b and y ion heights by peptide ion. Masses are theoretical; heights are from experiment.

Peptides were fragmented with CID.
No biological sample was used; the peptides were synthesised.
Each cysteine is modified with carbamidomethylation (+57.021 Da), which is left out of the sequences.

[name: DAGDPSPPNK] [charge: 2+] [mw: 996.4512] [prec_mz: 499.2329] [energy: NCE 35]
882.43 / 1 (y9)
851.35 / 2 (b9)
811.39 / 17 (y8)
754.37 / 6 (y7)
737.31 / 1 (b8)
640.26 / 37 (b7)
639.35 / 100 (y6)
543.20 / 15 (b6)
542.29 / 4 (y5)
456.17 / 9 (b5)
455.26 / 22 (y4)
441.72 / 4 (y9 2+)
406.20 / 3 (y8 2+)
359.12 / 72 (b4)
358.21 / 4 (y3)
320.18 / 10 (y6 2+)
261.16 / 1 (y2)
244.09 / 6 (b3)
187.07 / 10 (b2)
147.11 / 1 (y1)
$$$$

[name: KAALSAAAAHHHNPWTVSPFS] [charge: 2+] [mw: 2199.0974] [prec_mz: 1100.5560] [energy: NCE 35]
1048.03 / 49 (b20 2+)
1036.51 / 21 (y20 2+)
1034.49 / 15 (y9)
1029.56 / 31 (b11)
1000.99 / 15 (y19 2+)
974.50 / 5 (b19 2+)
965.47 / 7 (y18 2+)
925.97 / 100 (b18 2+)
920.45 / 59 (y8)
908.93 / 5 (y17 2+)
892.50 / 29 (b10)
882.46 / 98 (b17 2+)
865.41 / 5 (y16 2+)
832.92 / 21 (b16 2+)
794.38 / 2 (y14 2+)
782.40 / 16 (b15 2+)
755.44 / 14 (b9)
723.34 / 1 (y12 2+)
689.36 / 2 (b14 2+)
684.40 / 10 (b8)
654.81 / 2 (y11 2+)
640.83 / 9 (b13 2+)
637.32 / 5 (y6)
613.37 / 6 (b7)
586.28 / 1 (y10 2+)
583.81 / 1 (b12 2+)
542.33 / 4 (b6)
536.27 / 3 (y5)
515.28 / 1 (b11 2+)
471.29 / 3 (b5)
437.20 / 10 (y4)
384.26 / 1 (b4)
350.17 / 7 (y3)
$$$$

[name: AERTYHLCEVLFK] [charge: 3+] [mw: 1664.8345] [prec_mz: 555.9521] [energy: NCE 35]
1372.67 / 1 (b11)
1259.58 / 2 (b10)
1208.61 / 1 (y9)
1160.52 / 1 (b9)
1045.55 / 1 (y8)
1031.47 / 1 (b8)
908.49 / 37 (y7)
871.44 / 12 (b7)
795.41 / 69 (y6)
760.37 / 37 (b12 2+)
758.36 / 60 (b6)
733.38 / 7 (y11 2+)
686.84 / 100 (b11 2+)
655.33 / 5 (y10 2+)
635.38 / 22 (y5)
630.30 / 96 (b10 2+)
621.30 / 26 (b5)
604.81 / 4 (y9 2+)
580.76 / 54 (b9 2+)
523.28 / 20 (y8 2+)
516.24 / 26 (b8 2+)
506.33 / 15 (y4)
458.24 / 5 (b4)
454.75 / 35 (y7 2+)
436.22 / 28 (b7 2+)
407.27 / 10 (y3)
398.21 / 6 (y6 2+)
379.68 / 58 (b6 2+)
357.19 / 7 (b3)
318.19 / 1 (y5 2+)
311.15 / 7 (b5 2+)
294.18 / 19 (y2)
204.14 / 1 (y3 2+)
201.09 / 3 (b2)
179.10 / 1 (b3 2+)
$$$$

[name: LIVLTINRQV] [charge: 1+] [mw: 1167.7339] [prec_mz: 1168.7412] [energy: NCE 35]
1055.66 / 2 (y9)
1051.66 / 50 (b9)
942.57 / 6 (y8)
923.60 / 100 (b8)
843.50 / 7 (y7)
767.50 / 2 (b7)
730.42 / 9 (y6)
653.46 / 4 (b6)
629.37 / 5 (y5)
540.38 / 10 (b5)
516.29 / 5 (y4)
439.33 / 3 (b4)
402.25 / 3 (y3)
326.24 / 1 (b3)
$$$$

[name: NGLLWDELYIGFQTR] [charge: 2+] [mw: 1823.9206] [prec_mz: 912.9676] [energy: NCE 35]
1653.86 / 1 (y13)
1650.82 / 2 (b14)
1549.77 / 4 (b13)
1540.78 / 12 (y12)
1427.70 / 26 (y11)
1421.71 / 6 (b12)
1274.64 / 11 (b11)
1241.62 / 26 (y10)
1217.62 / 38 (b10)
1126.59 / 10 (y9)
1104.54 / 21 (b9)
997.55 / 12 (y8)
941.47 / 10 (b8)
884.46 / 44 (y7)
855.95 / 1 (y14 2+)
828.39 / 5 (b7)
827.44 / 3 (y13 2+)
770.89 / 4 (y12 2+)
721.40 / 43 (y6)
714.35 / 1 (y11 2+)
699.35 / 4 (b6)
621.31 / 1 (y10 2+)
608.32 / 100 (y5)
584.32 / 4 (b5)
551.29 / 22 (y4)
499.28 / 1 (y8 2+)
404.23 / 9 (y3)
398.24 / 5 (b4)
285.16 / 8 (b3)
276.17 / 2 (y2)
$$$$

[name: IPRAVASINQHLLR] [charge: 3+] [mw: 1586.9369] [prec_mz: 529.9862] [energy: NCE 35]
1221.71 / 1 (y11)
1187.66 / 1 (b11)
1150.67 / 1 (y10)
1051.60 / 11 (y9)
1050.61 / 17 (b10)
980.56 / 2 (y8)
922.55 / 21 (b9)
893.53 / 5 (y7)
808.50 / 55 (b8)
780.45 / 87 (y6)
737.93 / 32 (y13 2+)
707.42 / 45 (b13 2+)
695.42 / 86 (b7)
689.41 / 6 (y12 2+)
666.40 / 54 (y5)
650.88 / 55 (b12 2+)
611.36 / 5 (y11 2+)
608.39 / 28 (b6)
594.34 / 52 (b11 2+)
575.84 / 3 (y10 2+)
538.35 / 100 (y4)
537.35 / 10 (b5)
525.81 / 1 (b10 2+)
490.79 / 10 (y8 2+)
461.78 / 18 (b9 2+)
447.27 / 21 (y7 2+)
438.28 / 6 (b4)
404.76 / 4 (b8 2+)
401.29 / 81 (y3)
390.73 / 63 (y6 2+)
367.25 / 5 (b3)
348.21 / 4 (b7 2+)
333.71 / 4 (y5 2+)
304.70 / 2 (b6 2+)
288.20 / 43 (y2)
269.68 / 34 (y4 2+)
211.14 / 2 (b2)
201.15 / 3 (y3 2+)
184.13 / 1 (b3 2+)
175.12 / 22 (y1)
$$$$

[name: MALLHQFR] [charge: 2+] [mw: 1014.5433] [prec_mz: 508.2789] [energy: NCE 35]
884.51 / 10 (y7)
841.44 / 8 (b7)
813.47 / 19 (y6)
700.39 / 42 (y5)
694.37 / 8 (b6)
587.30 / 100 (y4)
566.31 / 15 (b5)
450.25 / 32 (y3)
442.76 / 30 (y7 2+)
429.25 / 9 (b4)
421.22 / 3 (b7 2+)
407.24 / 47 (y6 2+)
350.70 / 13 (y5 2+)
322.19 / 13 (y2)
316.17 / 48 (b3)
294.16 / 15 (y4 2+)
283.66 / 1 (b5 2+)
203.08 / 18 (b2)
175.12 / 14 (y1)
$$$$